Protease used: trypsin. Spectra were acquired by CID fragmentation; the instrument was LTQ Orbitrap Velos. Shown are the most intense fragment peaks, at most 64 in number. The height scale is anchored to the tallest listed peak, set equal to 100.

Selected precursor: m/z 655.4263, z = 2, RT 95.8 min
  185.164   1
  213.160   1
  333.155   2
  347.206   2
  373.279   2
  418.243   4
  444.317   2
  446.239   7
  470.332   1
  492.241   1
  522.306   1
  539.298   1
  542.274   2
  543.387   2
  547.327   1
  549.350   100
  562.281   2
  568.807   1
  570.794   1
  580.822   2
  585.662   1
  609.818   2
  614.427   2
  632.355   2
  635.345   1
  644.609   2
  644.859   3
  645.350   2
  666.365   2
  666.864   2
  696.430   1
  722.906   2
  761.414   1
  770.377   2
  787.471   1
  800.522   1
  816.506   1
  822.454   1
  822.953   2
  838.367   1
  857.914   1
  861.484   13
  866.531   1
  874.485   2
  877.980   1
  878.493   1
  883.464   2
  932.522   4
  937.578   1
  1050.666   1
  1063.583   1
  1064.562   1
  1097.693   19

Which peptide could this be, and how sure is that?
IVPLSSVAVAILK - near certain, 99%

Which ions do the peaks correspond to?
[(185.16, "a(2)"), (213.16, "b(2)"), (373.28, "y(3)"), (444.32, "y(4)"), (543.39, "y(5)"), (549.35, "y(11)++"), (614.43, "y(6)"), (696.43, "b(7)"), (800.52, "y(8)"), (866.53, "b(9)"), (937.58, "b(10)"), (1050.67, "b(11)"), (1097.69, "y(11)")]

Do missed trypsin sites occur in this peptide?
No site was missed.